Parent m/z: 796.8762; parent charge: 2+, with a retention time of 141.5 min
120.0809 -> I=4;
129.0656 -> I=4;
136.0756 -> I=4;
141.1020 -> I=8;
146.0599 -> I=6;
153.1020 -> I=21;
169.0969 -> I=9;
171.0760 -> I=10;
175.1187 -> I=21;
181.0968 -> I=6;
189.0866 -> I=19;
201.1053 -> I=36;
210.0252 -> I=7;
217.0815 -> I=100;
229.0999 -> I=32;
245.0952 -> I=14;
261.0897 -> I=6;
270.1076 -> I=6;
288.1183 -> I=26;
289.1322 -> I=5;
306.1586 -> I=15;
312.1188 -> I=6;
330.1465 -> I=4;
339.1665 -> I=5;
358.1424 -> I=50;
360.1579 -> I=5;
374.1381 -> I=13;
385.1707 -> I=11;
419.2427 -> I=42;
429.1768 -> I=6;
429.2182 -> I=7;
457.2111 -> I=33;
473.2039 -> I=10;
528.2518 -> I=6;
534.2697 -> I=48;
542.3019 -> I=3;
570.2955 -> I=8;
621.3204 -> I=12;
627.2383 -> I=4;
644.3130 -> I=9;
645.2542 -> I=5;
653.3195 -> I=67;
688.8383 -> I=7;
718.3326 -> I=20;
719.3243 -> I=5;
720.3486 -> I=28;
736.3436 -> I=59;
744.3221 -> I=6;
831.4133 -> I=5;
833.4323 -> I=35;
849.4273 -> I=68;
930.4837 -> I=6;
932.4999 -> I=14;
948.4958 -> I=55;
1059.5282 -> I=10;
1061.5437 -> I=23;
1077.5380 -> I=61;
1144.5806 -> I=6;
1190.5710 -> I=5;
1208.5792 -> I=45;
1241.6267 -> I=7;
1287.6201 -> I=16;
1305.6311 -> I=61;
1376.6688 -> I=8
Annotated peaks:
y1: 175.1187
y2: 306.1586
y3: 419.2427
y4: 534.2697
y5: 736.3436
y6: 849.4273
y7: 948.4958
y8: 1077.5380
y9: 1208.5792
y10: 1305.6311
y10 2+: 653.3195
y11: 1376.6688
y11 2+: 688.8383
b2: 217.0815
b3: 288.1183
b4: 385.1707
b6: 645.2542
b7: 744.3221
y2-NH3: 289.1322
y5-H2O: 718.3326
y5-NH3: 719.3243
y6-H2O: 831.4133
y7-H2O: 930.4837
y8-H2O: 1059.5282
y9-H2O: 1190.5710
y10-H2O: 1287.6201
y10-H2O 2+: 644.3130
b3-H2O: 270.1076
b6-H2O: 627.2383
a2: 189.0866
int. AP-CO: 141.1020
int. AP: 169.0969
int. PM-CO: 201.1053
int. PM: 229.0999
int. ME: 261.0897
int. PME: 358.1424
int. MEV: 360.1579
int. APME: 429.1768
int. PMEV: 457.2111
int. PMEVI: 570.2955
Putative IDs:
  TDAPMEVIW[Oxidation]DIMR	near certain, 99%
PTMs: oxidation on W9 | Molecular formula: C69H109N17O22S2 | Precursor mass error: +0.2 ppm | Bond coverage: 11 of 12 | Order not fixed by the main ion series: T1-D2

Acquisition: Cleaved with trypsin. Spectra from Q Exactive.